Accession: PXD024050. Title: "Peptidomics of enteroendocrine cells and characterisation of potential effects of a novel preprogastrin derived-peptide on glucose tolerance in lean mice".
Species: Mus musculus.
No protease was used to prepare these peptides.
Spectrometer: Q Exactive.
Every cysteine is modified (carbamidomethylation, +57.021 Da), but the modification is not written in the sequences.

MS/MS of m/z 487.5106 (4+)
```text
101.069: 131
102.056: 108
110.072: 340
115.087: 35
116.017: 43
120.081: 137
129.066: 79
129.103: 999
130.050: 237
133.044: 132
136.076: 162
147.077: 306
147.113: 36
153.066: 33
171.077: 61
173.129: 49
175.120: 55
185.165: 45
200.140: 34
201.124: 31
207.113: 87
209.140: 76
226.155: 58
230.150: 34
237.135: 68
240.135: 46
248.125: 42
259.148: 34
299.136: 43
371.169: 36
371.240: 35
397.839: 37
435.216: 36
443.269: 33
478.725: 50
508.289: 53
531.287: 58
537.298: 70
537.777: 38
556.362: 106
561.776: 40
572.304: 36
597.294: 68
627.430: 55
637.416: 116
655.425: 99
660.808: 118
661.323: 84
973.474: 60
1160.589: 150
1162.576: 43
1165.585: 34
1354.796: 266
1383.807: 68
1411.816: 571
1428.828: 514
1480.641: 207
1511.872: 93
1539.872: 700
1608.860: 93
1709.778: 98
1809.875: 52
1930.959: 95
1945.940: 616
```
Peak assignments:
147.077 y1 +Q
248.125 y2 +T
556.362 b5
655.425 b6 +V
1354.796 b13
1411.816 b14 +G
1539.872 b15 +Q
129.066 y1-H2O
130.050 y1-NH3
637.416 b6-H2O
627.430 a6
1511.872 a15
133.044 immonium C(cam)
Assignment: ARVTKVLGRTGSQGQCTQ [fairly high]
Modifications: only the fixed ones; Formula: C78H139N29O27S; Monoisotopic mass: 1946.0116 Da; Mass error: +0.9 ppm; Backbone bonds with an ion: 7 of 17; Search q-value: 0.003; Organism: Mus musculus